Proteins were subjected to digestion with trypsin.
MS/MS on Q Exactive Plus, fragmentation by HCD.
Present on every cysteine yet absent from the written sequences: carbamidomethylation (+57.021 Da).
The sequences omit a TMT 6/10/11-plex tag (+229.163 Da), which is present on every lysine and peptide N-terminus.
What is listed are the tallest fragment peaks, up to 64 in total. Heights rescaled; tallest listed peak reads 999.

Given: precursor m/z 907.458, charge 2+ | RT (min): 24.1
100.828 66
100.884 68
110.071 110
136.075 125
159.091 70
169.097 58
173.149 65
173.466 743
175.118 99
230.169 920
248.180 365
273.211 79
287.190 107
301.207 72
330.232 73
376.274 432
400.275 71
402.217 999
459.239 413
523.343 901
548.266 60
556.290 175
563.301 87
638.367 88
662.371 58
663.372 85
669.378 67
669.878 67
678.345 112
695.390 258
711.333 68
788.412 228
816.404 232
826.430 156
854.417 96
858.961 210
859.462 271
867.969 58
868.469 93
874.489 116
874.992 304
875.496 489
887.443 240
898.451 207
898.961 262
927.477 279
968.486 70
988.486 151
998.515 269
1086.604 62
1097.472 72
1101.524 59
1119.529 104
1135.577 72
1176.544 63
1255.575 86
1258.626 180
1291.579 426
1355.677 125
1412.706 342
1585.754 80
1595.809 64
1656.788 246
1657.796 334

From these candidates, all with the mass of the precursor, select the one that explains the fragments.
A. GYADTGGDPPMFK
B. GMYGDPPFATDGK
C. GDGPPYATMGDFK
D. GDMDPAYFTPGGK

C, i.e. GDGPPYATMGDFK. Matched b and y fragment ions: 4 for A, 2 for B, 21 for C and 4 for D.

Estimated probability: 99%
Explained peaks:
402.217: b2
230.169: intact tag
523.343: y2
376.274: y1
1291.579: b11
459.239: b3
1412.706: y11
927.477: y6
998.515: y7
898.961: parent-H2O^2 13C
695.390: y4
887.443: b7
816.404: b6
788.412: a6
898.451: parent-H2O^2
1258.626: y9
556.290: b4
826.430: y5
988.486: b8
136.075: immonium Y
1355.677: y10
678.345: y10^2
287.190: b1
1119.529: b9
638.367: y3
1176.544: b10
1101.524: b9-H2O